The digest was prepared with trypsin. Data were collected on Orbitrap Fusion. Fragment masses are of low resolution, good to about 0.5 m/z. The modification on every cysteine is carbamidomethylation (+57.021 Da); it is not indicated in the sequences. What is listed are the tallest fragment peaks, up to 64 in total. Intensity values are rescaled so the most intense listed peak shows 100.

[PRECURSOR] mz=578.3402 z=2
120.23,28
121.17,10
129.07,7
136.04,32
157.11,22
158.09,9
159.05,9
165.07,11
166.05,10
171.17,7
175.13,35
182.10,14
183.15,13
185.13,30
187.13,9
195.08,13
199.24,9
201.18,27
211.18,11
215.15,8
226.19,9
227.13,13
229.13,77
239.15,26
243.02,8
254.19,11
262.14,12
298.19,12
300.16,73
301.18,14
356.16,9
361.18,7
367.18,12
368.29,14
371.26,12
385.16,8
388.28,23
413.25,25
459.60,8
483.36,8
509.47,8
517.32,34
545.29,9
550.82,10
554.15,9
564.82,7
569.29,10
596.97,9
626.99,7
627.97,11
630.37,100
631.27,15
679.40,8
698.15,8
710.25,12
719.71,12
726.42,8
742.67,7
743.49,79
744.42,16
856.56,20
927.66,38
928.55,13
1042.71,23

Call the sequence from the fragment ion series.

The neutral mass is 1154.666 Da for the 2+ precursor at m/z 578.3402.

y ladder (C-terminus first), start = water + proton (19.018):
y1 175.13: +156.11 = R
y3 388.28: +213.15 = possibly G + R, or N + V
y4 517.32: +129.04 = E
y5 630.37: +113.05 = L/I
y6 743.49: +113.12 = L/I
y7 856.56: +113.07 = L/I
y8 927.66: +71.10 = A
y9 1042.71: +115.05 = D
Difference between MH+ and the last y ion: 112.96 = L/I

The b ladder begins at 1.007 (a proton) and is read from the N-terminus:
b2 229.13: +228.12 = possibly D + L/I, or E + V, or M + P, or N + N
b3 300.16: +71.03 = A
b4 413.25: +113.09 = L/I

What the steps support is LDALLLE<213.15>R; they leave the rest open. Any L could be I.

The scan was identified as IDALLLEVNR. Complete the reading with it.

VN weighs 213.111, for the gap of 213.15.
The whole peptide comes to 1154.666 Da, against 1154.666 measured.

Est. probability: 99%
Matched peaks:
630.37  y5
743.49  y6
229.13  b2
300.16  b3
927.66  y8
175.13  y1
517.32  y4
201.18  a2
413.25  b4
388.28  y3
1042.71  y9
157.11  y1-H2O
856.56  y7
744.42  y6 M+1
631.27  y5 M+1
928.55  y8 M+1
371.26  y3-NH3
211.18  b2-H2O
569.29  precursor-H2O^2
726.42  y6-NH3